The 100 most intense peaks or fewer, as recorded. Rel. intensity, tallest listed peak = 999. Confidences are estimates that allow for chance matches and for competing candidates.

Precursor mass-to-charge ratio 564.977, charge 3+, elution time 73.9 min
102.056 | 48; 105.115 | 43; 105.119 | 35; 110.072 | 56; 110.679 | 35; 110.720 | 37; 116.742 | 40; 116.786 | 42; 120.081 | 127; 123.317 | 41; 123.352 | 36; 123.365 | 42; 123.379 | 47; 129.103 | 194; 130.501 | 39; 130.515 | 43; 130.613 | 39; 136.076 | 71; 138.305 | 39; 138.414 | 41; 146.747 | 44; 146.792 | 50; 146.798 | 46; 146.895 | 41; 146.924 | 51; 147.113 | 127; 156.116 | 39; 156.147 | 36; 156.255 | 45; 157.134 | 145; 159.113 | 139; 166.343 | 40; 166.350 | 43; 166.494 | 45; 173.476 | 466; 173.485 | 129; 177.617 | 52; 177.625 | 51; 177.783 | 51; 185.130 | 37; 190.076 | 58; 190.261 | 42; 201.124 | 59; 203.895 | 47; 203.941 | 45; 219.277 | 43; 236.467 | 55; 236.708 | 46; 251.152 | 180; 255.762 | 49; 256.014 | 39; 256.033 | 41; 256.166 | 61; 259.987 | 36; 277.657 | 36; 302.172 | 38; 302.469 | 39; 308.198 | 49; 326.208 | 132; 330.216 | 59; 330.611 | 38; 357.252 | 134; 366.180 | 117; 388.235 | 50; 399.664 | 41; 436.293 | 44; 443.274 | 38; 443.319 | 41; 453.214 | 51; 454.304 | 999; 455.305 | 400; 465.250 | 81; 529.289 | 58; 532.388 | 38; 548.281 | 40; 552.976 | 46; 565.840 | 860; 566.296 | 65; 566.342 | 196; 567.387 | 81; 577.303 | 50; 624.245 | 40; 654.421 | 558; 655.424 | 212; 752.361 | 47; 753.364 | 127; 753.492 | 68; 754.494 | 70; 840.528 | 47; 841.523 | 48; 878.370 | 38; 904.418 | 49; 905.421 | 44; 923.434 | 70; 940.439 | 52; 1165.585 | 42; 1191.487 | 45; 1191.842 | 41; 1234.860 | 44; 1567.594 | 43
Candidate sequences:
1. LHDVTEGTSVSLPPLK [99%]
PTMs: none
Chemical formula: C75H125N19O25
Monoisotopic mass: 1691.9094 Da
Cleavages seen: 11 of 15
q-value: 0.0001
Measured neutral mass: 1691.909 Da
Stretches of unproven order: L1-H2, T5-G7, P14-L15
Peaks accounted for: 147.113: y1 +K; 357.252: y3 +PL; 454.304: y4 +P; 567.387: y5 +L; 654.421: y6 +S; 753.492: y7 +V; 840.528: y8 +S; 251.152: b2 +LH; 366.180: b3 +D; 465.250: b4 +V; 752.361: b7 +TEG; 940.439: b9 +TS; 129.103: y1-H2O; 436.293: y4-H2O; 548.281: b5-H2O; 308.198: int LPP; 453.214: int HDVT; 102.056: Imm-E; 110.072: Imm-H; 455.305: y4 isotope; 655.424: y6 isotope

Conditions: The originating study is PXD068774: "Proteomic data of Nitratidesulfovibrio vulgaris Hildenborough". The sample was prepared from Nitratidesulfovibrio vulgaris str. Hildenborough. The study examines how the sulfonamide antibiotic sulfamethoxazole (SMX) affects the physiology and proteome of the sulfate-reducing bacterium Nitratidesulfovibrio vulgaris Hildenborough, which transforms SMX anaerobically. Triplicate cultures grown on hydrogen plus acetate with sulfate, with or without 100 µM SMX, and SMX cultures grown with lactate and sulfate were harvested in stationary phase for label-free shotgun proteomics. Sample conditions: strain: Hildenborough DSM 644; material: whole cell pellet; treatment: no sulfamethoxazole; dose: 0 µM; medium: hydrogen, acetate, sulfate; time: day 31, late stationary phase; extract: tryptic digest of crude extract. The proteins had been digested by trypsin. Spectra were recorded on Orbitrap Fusion using HCD fragmentation.